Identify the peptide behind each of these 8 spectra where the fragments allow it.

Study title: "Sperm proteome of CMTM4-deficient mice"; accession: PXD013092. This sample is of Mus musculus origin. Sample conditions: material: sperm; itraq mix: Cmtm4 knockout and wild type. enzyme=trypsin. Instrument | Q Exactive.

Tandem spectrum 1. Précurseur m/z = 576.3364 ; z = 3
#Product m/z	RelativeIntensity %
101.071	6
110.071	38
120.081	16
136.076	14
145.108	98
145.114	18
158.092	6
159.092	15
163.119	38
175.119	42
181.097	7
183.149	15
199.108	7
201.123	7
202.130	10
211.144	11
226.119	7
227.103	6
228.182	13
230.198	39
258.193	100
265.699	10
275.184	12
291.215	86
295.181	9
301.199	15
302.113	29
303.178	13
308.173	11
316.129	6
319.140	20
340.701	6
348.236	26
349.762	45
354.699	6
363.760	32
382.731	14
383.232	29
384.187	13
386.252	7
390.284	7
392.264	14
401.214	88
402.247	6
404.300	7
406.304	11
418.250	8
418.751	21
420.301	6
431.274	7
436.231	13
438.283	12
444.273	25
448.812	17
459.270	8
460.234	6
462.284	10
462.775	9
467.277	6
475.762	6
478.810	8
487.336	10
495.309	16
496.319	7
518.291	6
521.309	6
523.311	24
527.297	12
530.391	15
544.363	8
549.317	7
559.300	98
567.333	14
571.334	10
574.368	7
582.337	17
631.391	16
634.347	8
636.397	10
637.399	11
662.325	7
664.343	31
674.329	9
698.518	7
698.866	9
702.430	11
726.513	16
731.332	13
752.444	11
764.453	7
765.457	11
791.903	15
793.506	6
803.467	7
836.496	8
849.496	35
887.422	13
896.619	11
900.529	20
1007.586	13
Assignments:
  175.119 y1
  401.214 y3
  731.332 y6
  887.422 y8
  258.193 b1
  530.391 b2
  265.699 b2²⁺
  726.513 b4
  363.760 b4²⁺
  420.301 b5²⁺
  896.619 b6
  448.812 b6²⁺
  158.092 y1-NH3
  384.187 y3-NH3
  230.198 a1
  698.518 a4
  145.108 tag ion
Proposed peptide: [iTRAQ4plex]-LK[iTRAQ4plex]PVIGVNTDPER at M+1, probable
Molecular formula: C71[13C]6H132N20[15N]2O22; Protein's organism: Mus musculus

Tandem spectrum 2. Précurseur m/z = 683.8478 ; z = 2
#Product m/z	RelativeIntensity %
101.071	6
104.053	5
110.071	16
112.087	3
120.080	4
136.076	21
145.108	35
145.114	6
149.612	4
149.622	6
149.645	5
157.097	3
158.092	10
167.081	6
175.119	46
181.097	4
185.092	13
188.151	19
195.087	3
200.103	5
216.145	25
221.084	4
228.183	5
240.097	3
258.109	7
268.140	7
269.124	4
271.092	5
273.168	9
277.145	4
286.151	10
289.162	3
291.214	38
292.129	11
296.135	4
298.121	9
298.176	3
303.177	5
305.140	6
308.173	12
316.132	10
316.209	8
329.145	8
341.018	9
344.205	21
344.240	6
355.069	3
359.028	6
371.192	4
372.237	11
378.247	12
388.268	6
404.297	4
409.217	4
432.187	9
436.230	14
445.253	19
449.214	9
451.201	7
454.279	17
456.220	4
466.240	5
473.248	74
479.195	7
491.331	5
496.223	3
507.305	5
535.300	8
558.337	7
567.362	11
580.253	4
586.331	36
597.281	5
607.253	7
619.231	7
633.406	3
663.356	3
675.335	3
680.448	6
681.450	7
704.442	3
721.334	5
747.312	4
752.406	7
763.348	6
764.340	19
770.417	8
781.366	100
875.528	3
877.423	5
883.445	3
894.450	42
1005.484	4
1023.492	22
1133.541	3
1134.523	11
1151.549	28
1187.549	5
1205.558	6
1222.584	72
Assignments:
  175.119 y1
  303.177 y2
  466.240 y3
  597.281 y4
  781.366 y6
  894.450 y7
  1023.492 y8
  1151.549 y9
  216.145 b1
  344.205 b2
  473.248 b3
  586.331 b4
  770.417 b6
  158.092 y1-NH3
  286.151 y2-NH3
  449.214 y3-NH3
  580.253 y4-NH3
  763.348 y6-H2O
  764.340 y6-NH3
  877.423 y7-NH3
  1005.484 y8-H2O
  1133.541 y9-H2O
  1134.523 y9-NH3
  456.220 b3-NH3
  752.406 b6-H2O
  883.445 b7-H2O
  188.151 a1
  316.209 a2
  445.253 a3
  558.337 a4
  675.335 p-NH3²⁺
  157.097 int. PS-CO
  167.081 int. PS-H2O
  185.092 int. PS
  240.097 int. QE-H2O
  258.109 int. QE
  292.129 int. YQ
  298.121 int. PSM-H2O
  298.176 int. LPS
  316.132 int. PSM
  371.192 int. QEL
  479.195 int. PSMY
  607.253 int. PSMYQ
  101.071 immonium Q
  104.053 immonium M
  112.087 immonium R-NH3
  136.076 immonium Y
  145.108 tag ion
Proposed peptide: [iTRAQ4plex]-AQELPSMYQR, confident
Molecular formula: C56[13C]3H95N16[15N]O18S; Error: -1.6 ppm; Protein's organism: Mus musculus; Cleavage: one end was not made by the enzyme

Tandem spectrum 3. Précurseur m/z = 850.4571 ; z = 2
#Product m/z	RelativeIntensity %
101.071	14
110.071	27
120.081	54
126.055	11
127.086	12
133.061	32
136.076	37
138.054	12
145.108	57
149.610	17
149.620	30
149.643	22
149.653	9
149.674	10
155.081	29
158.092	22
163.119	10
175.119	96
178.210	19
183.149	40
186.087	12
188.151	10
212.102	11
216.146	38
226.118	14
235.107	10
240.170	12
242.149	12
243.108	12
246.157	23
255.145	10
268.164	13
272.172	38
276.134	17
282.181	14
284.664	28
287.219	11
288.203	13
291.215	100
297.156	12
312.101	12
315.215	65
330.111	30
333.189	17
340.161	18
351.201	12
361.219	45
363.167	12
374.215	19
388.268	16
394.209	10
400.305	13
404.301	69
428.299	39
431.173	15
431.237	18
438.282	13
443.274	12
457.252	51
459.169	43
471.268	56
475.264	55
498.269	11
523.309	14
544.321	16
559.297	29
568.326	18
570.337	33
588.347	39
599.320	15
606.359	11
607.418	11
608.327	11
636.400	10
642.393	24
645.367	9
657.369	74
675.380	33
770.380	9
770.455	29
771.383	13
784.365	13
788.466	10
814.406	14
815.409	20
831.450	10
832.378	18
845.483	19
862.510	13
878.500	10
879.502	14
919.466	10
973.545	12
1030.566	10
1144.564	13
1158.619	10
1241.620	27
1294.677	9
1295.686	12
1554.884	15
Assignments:
  133.061 y1
  246.157 b1
  374.215 b2
  475.264 b3
  588.347 b4
  675.380 b5
  788.466 b6
  845.483 b7
  973.545 b8
  1030.566 b9
  1158.619 b10
  186.087 y2-H2O
  457.252 b3-H2O
  570.337 b4-H2O
  657.369 b5-H2O
  770.455 b6-H2O
  1294.677 b12-H2O
  243.108 int. GQG
  268.164 int. GPI
  282.181 int. PIA
  340.161 int. GQGP
  101.071 immonium Q
  145.108 tag ion
  1295.686 b12-H2O isotope
Proposed peptide: [iTRAQ4plex]-TQTISLGQGQGPIAAN, confident
Molecular formula: C69[13C]3H122N21[15N]O25; Error: -1.5 ppm; Protein's organism: Mus musculus; Cleavage: one end was not made by the enzyme

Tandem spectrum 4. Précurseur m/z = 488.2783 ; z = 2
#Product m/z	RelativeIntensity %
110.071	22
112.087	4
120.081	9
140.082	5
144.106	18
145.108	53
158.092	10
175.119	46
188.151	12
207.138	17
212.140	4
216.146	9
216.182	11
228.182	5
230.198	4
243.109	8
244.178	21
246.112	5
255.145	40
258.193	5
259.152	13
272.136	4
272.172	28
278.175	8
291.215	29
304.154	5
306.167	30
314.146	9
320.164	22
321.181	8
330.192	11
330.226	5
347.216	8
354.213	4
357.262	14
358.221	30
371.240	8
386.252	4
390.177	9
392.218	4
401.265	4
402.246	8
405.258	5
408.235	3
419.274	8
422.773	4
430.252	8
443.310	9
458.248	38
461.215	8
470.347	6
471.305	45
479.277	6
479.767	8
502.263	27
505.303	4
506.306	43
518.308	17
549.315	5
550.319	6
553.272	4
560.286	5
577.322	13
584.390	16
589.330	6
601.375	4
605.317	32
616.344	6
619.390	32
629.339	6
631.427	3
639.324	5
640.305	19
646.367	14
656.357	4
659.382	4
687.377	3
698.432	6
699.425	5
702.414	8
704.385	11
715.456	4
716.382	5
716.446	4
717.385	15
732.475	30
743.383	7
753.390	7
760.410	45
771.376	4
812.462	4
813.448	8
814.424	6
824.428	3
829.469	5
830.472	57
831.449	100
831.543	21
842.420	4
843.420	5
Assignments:
  175.119 y1
  272.172 y2
  371.240 y3
  518.308 y4
  646.367 y5
  760.410 y6
  216.146 b1
  330.192 b2
  458.248 b3
  605.317 b4
  704.385 b5
  158.092 y1-NH3
  255.145 y2-NH3
  354.213 y3-NH3
  629.339 y5-NH3
  743.383 y6-NH3
  188.151 a1
  430.252 a3
  577.322 a4
  479.277 p-H2O²⁺
  479.767 p-NH3²⁺
  390.177 int. NQF
  112.087 immonium R-NH3
  120.081 immonium F
  145.108 tag ion
Proposed peptide: [iTRAQ4plex]-ANQFVPR, confident
Molecular formula: C41[13C]3H70N13[15N]O11; Error: +0.1 ppm; Cleavage: one end was not made by the enzyme

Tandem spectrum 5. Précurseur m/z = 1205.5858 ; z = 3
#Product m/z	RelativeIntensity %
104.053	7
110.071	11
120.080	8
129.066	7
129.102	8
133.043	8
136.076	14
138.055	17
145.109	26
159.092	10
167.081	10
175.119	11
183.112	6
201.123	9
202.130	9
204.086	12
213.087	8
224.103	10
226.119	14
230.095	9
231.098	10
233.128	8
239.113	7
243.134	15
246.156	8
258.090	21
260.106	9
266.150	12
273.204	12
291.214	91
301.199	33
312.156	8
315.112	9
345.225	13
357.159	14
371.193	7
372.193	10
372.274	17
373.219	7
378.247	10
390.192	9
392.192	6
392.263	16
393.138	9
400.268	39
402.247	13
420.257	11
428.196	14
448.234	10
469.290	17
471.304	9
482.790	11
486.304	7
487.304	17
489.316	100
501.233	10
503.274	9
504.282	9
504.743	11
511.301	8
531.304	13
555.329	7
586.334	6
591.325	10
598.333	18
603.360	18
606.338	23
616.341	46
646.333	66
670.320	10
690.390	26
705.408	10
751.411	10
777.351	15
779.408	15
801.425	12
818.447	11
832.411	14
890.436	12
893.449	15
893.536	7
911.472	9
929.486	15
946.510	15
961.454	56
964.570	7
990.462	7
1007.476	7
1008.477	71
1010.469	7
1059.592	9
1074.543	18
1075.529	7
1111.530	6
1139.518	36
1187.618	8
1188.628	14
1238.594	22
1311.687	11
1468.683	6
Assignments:
  291.214 y1
  392.263 y2
  489.316 y3
  603.360 y4
  690.390 y5
  818.447 y6
  946.510 y7
  1059.592 y8
  1188.628 y9
  202.130 b1
  301.199 b2
  400.268 b3
  487.304 b4
  616.341 b5
  779.408 b6
  893.449 b7
  1008.477 b8
  1139.518 b9
  1238.594 b10
  1468.683 b12
  471.304 y3-H2O
  586.334 y4-NH3
  801.425 y6-NH3
  929.486 y7-NH3
  469.290 b4-H2O
  598.333 b5-H2O
  990.462 b8-H2O
  273.204 a2
  372.274 a3
  751.411 a6
  183.112 int. VT-H2O
  201.123 int. VT
  213.087 int. TE-H2O
  230.095 int. PC[Carbamidomethyl]-CO
  231.098 int. TE
  243.134 int. EL
  258.090 int. PC[Carbamidomethyl]
  260.106 int. C[Carbamidomethyl]V
  315.112 int. GPC[Carbamidomethyl]
  357.159 int. PC[Carbamidomethyl]V
  371.193 int. EIQ
  393.138 int. YND
  428.196 int. PC[Carbamidomethyl]VA
  670.320 int. PC[Carbamidomethyl]VAIE
  104.053 immonium M
  133.043 immonium C(cam)
  136.076 immonium Y
  145.109 tag ion
Proposed peptide: [iTRAQ4plex]-GVVSEYNDMVTELC[Carbamidomethyl]SGPC[Carbamidomethyl]VAIEIQQSNPTK[iTRAQ4plex] at M+1, confident
Molecular formula: C147[13C]6H249N39[15N]2O53S3; Protein's organism: Mus musculus

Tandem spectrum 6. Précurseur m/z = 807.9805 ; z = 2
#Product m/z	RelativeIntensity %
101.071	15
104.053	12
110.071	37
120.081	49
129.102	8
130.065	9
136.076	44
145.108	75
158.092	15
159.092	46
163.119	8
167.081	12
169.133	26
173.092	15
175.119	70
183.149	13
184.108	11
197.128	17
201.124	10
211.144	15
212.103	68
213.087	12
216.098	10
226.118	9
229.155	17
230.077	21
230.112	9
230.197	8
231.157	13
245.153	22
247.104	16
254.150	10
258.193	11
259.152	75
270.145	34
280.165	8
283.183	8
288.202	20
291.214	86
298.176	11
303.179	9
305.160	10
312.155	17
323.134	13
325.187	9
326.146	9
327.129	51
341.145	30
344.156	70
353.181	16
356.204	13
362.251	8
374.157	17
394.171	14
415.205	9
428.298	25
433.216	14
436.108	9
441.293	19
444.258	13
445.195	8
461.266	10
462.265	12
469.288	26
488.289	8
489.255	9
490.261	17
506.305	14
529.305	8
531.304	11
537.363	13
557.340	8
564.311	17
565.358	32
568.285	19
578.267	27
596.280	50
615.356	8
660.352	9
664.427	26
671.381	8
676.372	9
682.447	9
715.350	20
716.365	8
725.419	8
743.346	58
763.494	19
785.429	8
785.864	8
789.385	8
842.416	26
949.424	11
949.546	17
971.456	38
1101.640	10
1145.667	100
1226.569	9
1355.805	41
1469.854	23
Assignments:
  175.119 y1
  949.546 y8
  1145.667 y10
  1355.805 y12
  259.152 b1
  356.204 b2
  469.288 b3
  158.092 y1-NH3
  305.160 y2-NH3
  231.157 a1
  441.293 a3
  280.165 int. PVT-H2O
  298.176 int. PVT
  120.081 immonium F
  145.108 tag ion
Proposed peptide: [iTRAQ4plex]-NPLPVTLTNVVFR at M+1, possible

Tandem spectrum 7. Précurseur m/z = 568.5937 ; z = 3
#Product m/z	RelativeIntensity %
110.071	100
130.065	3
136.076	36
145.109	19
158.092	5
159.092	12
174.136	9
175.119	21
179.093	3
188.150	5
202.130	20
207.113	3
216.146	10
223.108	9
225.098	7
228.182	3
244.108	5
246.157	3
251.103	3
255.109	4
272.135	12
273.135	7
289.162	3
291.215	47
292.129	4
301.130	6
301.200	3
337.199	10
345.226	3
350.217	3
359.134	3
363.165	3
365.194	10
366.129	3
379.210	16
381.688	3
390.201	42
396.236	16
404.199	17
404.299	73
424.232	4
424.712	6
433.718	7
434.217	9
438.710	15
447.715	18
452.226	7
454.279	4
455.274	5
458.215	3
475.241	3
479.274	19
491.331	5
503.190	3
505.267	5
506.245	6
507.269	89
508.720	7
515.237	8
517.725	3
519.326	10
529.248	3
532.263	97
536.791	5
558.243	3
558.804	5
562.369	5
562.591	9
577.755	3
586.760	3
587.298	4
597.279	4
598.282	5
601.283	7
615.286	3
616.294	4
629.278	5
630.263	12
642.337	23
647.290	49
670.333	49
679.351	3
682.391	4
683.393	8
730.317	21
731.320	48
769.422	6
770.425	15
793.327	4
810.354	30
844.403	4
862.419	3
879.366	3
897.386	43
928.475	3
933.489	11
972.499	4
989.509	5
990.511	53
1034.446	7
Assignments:
  175.119 y1
  289.162 y2
  475.241 y3
  532.263 y4
  647.290 y5
  810.354 y6
  897.386 y7
  1034.446 y8
  517.725 y8²⁺
  216.146 b1
  379.210 b2
  507.269 b3
  670.333 b4
  404.199 b5²⁺
  447.715 b6²⁺
  529.248 b7²⁺
  586.760 b8²⁺
  158.092 y1-NH3
  272.135 y2-NH3
  458.215 y3-NH3
  515.237 y4-NH3
  630.263 y5-NH3
  793.327 y6-NH3
  508.720 y8-H2O²⁺
  438.710 b6-H2O²⁺
  577.755 b8-H2O²⁺
  188.150 a1
  479.274 a3
  642.337 a4
  562.591 p-H2O³⁺
  223.108 int. SY-CO
  225.098 int. HS
  244.108 int. GW
  251.103 int. SY
  273.135 int. YH-CO
  292.129 int. YQ
  301.130 int. YH
  359.134 int. N[Deamidated]GW
  366.129 int. SYN[Deamidated]
  503.190 int. HSYN[Deamidated]
  110.071 immonium H
  136.076 immonium Y
  159.092 immonium W
  145.109 tag ion
Proposed peptide: [iTRAQ4plex]-AYQYHSYN[Deamidated]GWNR, confident
Molecular formula: C75[13C]3H102N21[15N]O22; Error: -1.0 ppm; Protein's organism: Mus musculus

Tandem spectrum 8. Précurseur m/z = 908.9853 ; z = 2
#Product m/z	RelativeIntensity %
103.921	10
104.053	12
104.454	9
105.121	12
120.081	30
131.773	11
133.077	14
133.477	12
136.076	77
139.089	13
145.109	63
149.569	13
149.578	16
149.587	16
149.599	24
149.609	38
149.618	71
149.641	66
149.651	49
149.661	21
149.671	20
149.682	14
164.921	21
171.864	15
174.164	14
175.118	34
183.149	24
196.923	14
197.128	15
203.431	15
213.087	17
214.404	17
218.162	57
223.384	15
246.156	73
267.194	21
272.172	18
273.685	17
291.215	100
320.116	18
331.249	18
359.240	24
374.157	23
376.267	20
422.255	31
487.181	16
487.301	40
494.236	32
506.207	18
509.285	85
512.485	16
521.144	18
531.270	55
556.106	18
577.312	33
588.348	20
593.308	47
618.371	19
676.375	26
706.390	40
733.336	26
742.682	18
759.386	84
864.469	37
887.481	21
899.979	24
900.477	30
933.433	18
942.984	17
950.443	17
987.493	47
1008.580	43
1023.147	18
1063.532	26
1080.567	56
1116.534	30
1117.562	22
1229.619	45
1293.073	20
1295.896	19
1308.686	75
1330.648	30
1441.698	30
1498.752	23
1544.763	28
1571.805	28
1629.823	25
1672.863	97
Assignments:
  291.215 y1
  422.255 y2
  509.285 y3
  759.386 y5
  987.493 y7
  1116.534 y8
  1229.619 y9
  1330.648 y10
  1571.805 y12
  246.156 b1
  359.240 b2
  487.301 b3
  588.348 b4
  1308.686 b10
  1441.698 y11-NH3
  218.162 a1
  331.249 a2
  899.979 p-H2O²⁺
  900.477 p-NH3²⁺
  104.053 immonium M
  145.109 tag ion
Proposed peptide: [iTRAQ4plex]-TLQTLEIDLDSMK[iTRAQ4plex] + a sodium ion in place of a proton (+21.982 Da) (site open), probable
Protein's organism: Mus musculus